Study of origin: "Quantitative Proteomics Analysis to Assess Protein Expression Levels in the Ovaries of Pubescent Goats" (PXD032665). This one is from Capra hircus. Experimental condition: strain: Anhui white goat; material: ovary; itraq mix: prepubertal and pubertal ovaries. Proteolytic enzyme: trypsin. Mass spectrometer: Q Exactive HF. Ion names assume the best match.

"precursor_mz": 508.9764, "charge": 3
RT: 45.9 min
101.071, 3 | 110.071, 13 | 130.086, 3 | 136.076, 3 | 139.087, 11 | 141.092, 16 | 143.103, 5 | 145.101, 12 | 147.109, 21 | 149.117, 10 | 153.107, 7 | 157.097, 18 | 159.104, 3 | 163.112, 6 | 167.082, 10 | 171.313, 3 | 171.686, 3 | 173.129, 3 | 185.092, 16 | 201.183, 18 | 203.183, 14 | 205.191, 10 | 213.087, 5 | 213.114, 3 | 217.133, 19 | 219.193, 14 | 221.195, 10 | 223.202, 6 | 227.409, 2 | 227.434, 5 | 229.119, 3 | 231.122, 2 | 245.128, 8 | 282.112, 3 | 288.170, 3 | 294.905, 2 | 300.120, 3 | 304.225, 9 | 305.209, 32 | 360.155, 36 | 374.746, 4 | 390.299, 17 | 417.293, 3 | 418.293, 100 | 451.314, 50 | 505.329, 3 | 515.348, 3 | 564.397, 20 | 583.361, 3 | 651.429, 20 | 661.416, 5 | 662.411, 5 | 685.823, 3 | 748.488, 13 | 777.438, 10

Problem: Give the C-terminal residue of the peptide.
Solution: Lysine (K).

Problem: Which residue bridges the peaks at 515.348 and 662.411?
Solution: Observed 147.063, residue mass 147.068, matched to phenylalanine (F).

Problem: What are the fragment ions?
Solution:
305.209 intact tag
360.155 PFD internal
374.746 y(4)^2+
390.299 a(1)
418.293 b(1)
451.314 y(1)
515.348 b(2)
564.397 y(2)
651.429 y(3)
662.411 b(3)
777.438 b(4)

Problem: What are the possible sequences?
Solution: (itraq8)-IPFDPSLK(itraq8) [almost certain]